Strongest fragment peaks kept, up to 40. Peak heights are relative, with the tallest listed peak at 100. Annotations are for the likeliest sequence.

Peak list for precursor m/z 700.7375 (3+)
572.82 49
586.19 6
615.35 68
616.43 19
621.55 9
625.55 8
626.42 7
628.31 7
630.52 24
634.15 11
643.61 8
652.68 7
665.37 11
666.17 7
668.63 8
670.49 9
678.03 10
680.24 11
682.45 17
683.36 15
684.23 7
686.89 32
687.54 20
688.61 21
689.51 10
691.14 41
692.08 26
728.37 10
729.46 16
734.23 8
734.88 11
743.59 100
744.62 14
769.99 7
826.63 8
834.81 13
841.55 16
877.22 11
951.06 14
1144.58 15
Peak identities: [(615.35, "y6"), (728.37, "y7"), (841.55, "y8"), (630.52, "b12++"), (686.89, "b13++"), (743.59, "b14++"), (665.37, "b6-H2O"), (621.55, "b12-H2O++"), (678.03, "b13-H2O++"), (616.43, "y6 isotope")]
Putative peptide: AHTPIYPVGPLLLLPGQASR
Certainty: 60%

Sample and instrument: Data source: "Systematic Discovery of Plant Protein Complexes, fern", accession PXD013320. This one is from Ceratopteris richardii. Conditions of this sample: run type: fraction series; material: frond extract; extract: native extract, size exclusion chromatography. The proteins underwent trypsin digestion. Measurements were performed with Orbitrap Fusion as the instrument. Fragment tolerance: 0.5 m/z.